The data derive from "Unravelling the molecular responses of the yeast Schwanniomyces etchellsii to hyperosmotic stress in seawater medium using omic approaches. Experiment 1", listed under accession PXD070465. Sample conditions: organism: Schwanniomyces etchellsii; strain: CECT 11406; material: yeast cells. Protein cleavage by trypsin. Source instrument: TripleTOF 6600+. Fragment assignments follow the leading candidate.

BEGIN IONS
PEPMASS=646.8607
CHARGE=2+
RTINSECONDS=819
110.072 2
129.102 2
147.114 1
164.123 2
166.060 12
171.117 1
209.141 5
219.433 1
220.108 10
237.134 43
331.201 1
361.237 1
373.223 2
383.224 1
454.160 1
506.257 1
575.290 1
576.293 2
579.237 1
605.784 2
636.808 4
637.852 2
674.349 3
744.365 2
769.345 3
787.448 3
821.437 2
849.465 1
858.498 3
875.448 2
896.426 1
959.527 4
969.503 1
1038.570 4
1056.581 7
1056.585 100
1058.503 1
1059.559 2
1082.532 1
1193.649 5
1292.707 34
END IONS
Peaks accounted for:
  373.223 y3 +PTR
  575.290 y5 +MA
  787.448 y7 +LV
  858.498 y8 +A
  959.527 y9 +T
  1056.585 y10 +P
  1193.649 y11 +H
  237.134 b2 +VH
  849.465 b8
  1038.570 y10-18
  209.141 a2
  637.852 precursor-18^2
  1292.707 precursor
  110.072 immonium H
Candidate sequences:
* VHPTALVMAPTR (99%)
PTMs: none
Formula: C57H97N17O15S
Calculated monoisotopic mass: 1291.7071 Da
Precursor mass error: -0.2 ppm
Intensity explained: 75%
Bond coverage: 8 of 11
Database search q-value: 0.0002
Precursor neutral mass: 1291.707 Da